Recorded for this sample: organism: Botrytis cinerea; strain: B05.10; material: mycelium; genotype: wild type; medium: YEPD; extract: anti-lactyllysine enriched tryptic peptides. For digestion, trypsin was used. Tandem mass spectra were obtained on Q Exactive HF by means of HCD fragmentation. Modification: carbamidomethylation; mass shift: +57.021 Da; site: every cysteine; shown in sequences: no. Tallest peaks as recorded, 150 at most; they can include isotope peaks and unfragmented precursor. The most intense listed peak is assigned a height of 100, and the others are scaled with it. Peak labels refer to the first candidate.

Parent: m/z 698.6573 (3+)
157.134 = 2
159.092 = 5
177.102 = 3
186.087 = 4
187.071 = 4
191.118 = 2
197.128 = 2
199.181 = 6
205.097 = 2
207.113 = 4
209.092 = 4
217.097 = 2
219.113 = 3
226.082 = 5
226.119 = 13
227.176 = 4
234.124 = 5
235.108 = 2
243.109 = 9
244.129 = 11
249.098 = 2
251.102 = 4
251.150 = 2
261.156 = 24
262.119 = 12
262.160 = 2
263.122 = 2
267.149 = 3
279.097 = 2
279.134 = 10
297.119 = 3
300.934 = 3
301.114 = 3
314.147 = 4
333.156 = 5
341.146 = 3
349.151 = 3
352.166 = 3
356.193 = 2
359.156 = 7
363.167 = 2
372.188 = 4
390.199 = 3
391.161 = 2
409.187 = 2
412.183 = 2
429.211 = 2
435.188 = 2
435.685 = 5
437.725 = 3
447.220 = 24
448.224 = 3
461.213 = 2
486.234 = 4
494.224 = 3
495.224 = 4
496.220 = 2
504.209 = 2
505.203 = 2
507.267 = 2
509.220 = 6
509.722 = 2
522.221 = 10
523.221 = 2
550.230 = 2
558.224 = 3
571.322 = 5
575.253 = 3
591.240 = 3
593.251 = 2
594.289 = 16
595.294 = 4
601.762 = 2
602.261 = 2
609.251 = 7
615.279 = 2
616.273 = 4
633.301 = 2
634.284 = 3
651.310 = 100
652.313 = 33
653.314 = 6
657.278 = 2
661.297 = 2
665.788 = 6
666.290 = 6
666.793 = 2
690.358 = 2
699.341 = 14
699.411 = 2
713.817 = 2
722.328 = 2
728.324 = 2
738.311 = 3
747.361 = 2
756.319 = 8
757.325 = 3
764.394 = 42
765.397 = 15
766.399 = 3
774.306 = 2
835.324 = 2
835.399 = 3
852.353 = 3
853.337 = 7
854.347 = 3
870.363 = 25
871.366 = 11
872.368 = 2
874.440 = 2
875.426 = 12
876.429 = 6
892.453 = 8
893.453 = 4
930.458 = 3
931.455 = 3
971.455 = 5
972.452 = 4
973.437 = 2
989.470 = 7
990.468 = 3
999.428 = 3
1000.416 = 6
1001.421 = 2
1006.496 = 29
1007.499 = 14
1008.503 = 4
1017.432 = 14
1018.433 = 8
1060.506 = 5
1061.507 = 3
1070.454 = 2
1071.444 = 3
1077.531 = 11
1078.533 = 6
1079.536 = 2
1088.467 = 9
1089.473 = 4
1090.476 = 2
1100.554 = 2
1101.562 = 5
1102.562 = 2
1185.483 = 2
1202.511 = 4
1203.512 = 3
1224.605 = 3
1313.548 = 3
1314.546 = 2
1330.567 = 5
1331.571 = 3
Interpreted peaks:
261.156	y2
390.199	y3
447.220	y4
594.289	y5
651.310	y6
764.394	y7
892.453	y8
1006.496	y9
1077.531	y10
1224.605	y11
244.129	b2
359.156	b3
522.221	b4
609.251	b5
756.319	b6
870.363	b7
435.685	b7^2+
1017.432	b8
509.220	b8^2+
1088.467	b9
1202.511	b10
601.762	b10^2+
1330.567	b11
665.788	b11^2+
722.328	b12^2+
372.188	y3-H2O
429.211	y4-H2O
633.301	y6-H2O
634.284	y6-NH3
747.361	y7-NH3
874.440	y8-H2O
875.426	y8-NH3
437.725	y8-H2O^2+
989.470	y9-NH3
1060.506	y10-NH3
226.119	b2-H2O
341.146	b3-H2O
504.209	b4-H2O
591.240	b5-H2O
738.311	b6-H2O
852.353	b7-H2O
853.337	b7-NH3
999.428	b8-H2O
1070.454	b9-H2O
1071.444	b9-NH3
1185.483	b10-NH3
593.251	b10-NH3^2+
1313.548	b11-NH3
657.278	b11-NH3^2+
713.817	b12-NH3^2+
494.224	a4
728.324	a6
177.102	internal GF-CO
186.087	internal AN
187.071	internal GE
191.118	internal FA-CO
205.097	internal GF
207.113	internal SF-CO
217.097	internal SF-H2O
219.113	internal FA
234.124	internal FN-CO
235.108	internal SF
243.109	internal NQ
251.102	internal YS
262.119	internal FN
279.097	internal DY
301.114	internal GEN
314.147	internal ANQ
333.156	internal NFA
349.151	internal SFN
356.193	internal NQL
391.161	internal GFGE
409.187	internal FNF
461.213	internal FANQ
496.220	internal SFNF
262.160	y2 isotope
263.122	internal FN isotope
448.224	y4 isotope
509.722	b8^2+ isotope
523.221	b4 isotope
595.294	y5 isotope
602.261	b10^2+ isotope
652.313	y6 isotope
653.314	y6 2nd isotope
666.290	b11^2+ isotope
666.793	b11^2+ 2nd isotope
757.325	b6 isotope
765.397	y7 isotope
766.399	y7 2nd isotope
854.347	b7-NH3 isotope
871.366	b7 isotope
872.368	b7 2nd isotope
876.429	y8-NH3 isotope
893.453	y8 isotope
990.468	y9-NH3 isotope
1007.499	y9 isotope
1008.503	y9 2nd isotope
1018.433	b8 isotope
1061.507	y10-NH3 isotope
1078.533	y10 isotope
1079.536	y10 2nd isotope
1089.473	b9 isotope
1090.476	b9 2nd isotope
1203.512	b10 isotope
1314.546	b11-NH3 isotope
1331.571	b11 isotope
Call: DKDYSFNFANQLGFGENK, probability 0.95
Precursor error: +0.5 ppm
Explained intensity: 83%
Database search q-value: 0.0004